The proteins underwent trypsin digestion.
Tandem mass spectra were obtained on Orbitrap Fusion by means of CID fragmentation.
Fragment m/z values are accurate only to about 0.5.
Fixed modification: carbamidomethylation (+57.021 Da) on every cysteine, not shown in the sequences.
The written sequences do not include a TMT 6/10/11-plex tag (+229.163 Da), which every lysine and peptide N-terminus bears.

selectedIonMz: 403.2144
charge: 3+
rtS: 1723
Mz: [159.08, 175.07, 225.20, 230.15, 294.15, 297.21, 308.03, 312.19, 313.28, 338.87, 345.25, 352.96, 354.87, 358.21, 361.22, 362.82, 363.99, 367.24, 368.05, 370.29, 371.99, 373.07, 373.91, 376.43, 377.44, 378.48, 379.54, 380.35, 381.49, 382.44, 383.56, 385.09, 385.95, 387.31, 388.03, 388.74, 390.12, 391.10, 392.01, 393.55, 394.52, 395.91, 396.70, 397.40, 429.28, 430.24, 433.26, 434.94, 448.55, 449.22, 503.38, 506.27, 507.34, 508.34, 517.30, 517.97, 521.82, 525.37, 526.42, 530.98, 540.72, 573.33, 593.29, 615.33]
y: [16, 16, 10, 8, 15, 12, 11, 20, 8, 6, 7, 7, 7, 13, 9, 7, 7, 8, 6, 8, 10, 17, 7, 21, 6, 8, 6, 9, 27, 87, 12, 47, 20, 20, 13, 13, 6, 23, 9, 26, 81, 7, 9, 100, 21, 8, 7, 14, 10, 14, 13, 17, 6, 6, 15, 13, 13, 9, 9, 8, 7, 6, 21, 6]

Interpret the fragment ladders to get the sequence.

The neutral mass calculated from the precursor m/z 403.2144 and charge 3+ is 1206.621 Da.

From a start of water plus a proton (19.018), the y ions read from the C-terminal end:
y1 175.07: +156.05 = R
y2 312.19: +137.12 = H
y3 449.22: +137.03 = H
y4 506.27: +57.05 = G
y5 593.29: +87.02 = S
Subtracting the last y ion from MH+: 614.34 = an unresolved gap

Starting from a proton (1.007), the b series reads from the N-terminus:
b1 358.21: +357.20 = Q with the terminal +229.16
b2 429.28: +71.07 = A
b3 615.33: +186.05 = W

The spectrum matches QAWSGHHR, whose calculated mass is 1206.621 Da.

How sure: 99%
Peak identities:
precursor-H2O^3: 397.40
b2: 429.28
y5: 593.29
y2: 312.19
y4: 506.27
y1: 175.07
Imm-W: 159.08
y2-H2O: 294.15
b7^2: 517.30
y3: 449.22
b1: 358.21
y5^2: 297.21
b5^2: 380.35
b2+i: 430.24
y6^2: 390.12
b3: 615.33
y4+i: 507.34